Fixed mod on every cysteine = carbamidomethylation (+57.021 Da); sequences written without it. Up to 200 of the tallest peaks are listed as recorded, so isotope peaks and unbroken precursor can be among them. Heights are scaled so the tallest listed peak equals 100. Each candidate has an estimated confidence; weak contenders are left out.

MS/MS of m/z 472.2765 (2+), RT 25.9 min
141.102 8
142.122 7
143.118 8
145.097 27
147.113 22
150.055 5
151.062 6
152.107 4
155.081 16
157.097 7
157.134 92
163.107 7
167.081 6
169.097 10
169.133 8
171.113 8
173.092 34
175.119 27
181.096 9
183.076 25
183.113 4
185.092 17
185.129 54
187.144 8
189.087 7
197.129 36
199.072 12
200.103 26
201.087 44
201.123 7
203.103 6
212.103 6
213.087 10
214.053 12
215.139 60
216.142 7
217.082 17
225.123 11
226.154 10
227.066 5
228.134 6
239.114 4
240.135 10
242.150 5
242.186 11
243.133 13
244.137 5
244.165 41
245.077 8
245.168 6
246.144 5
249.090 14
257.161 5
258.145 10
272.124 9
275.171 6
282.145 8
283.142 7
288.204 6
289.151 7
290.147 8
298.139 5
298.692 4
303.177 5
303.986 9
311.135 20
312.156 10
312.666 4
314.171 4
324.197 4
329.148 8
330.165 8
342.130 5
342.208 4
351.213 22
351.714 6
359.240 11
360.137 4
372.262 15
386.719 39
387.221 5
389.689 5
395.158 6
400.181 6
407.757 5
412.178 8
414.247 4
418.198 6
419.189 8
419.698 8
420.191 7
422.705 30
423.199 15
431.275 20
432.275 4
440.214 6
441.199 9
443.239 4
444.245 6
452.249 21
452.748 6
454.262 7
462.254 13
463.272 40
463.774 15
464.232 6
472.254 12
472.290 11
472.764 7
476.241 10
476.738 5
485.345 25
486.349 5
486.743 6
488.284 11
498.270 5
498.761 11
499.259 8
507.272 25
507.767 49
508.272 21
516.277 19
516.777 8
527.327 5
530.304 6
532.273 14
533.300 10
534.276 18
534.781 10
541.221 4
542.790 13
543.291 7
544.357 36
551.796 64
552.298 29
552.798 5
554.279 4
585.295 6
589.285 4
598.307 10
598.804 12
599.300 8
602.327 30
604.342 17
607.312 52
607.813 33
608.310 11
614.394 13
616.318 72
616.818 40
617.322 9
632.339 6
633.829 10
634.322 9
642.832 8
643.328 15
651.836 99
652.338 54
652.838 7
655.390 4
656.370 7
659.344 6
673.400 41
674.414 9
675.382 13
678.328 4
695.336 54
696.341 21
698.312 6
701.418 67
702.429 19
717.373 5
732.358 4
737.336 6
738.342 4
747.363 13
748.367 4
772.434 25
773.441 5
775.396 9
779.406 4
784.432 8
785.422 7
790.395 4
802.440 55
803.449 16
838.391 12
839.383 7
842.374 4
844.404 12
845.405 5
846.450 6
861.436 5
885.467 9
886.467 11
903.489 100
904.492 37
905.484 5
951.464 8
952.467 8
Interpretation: ELSELKPK
Est. probability: 0.99
Elemental formula: C42H74N10O14
Share of listed intensity explained: 14%
Backbone bonds with an ion: 7 of 7
Protein match: Cysteine and histidine-rich domain-containing protein 1 (CHORDC1, Q29RL2)
Protein's organism: Bos taurus
Precursor neutral mass: 942.538 Da
Stretches of unproven order: none
Peak labels:
147.113: y1
215.139: a2
216.142: a2+i
225.123: b2-H2O
226.154: y2-H2O
243.133: b2
244.137: b2+i
244.165: y2
245.168: y2+i
298.692: y5-H2O^2
312.156: b3-H2O
330.165: b3
342.208: y6-H2O^2
351.213: y6^2
351.714: y6^2+i
372.262: y3
407.757: y7^2
441.199: b4-H2O
463.272: prec-H2O^2
463.774: prec-H2O^2+i
485.345: y4
486.349: y4+i
554.279: b5-H2O
614.394: y5
701.418: y6
Likely co-fragmented peptide: LAEAQTEELRQK, 3+, precursor 472.59. Ions: b2 185.129, y2 275.171, b3 314.171, y3 431.275, y4 544.357, y5 673.400, y6 802.440, y7 903.489

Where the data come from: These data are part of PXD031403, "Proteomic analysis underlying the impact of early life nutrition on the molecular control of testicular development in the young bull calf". Sample from Bos taurus. Experimental condition: material: testes parenchyma. The peptides result from digestion with trypsin. Recorded with HCD fragmentation (instrument: Q Exactive).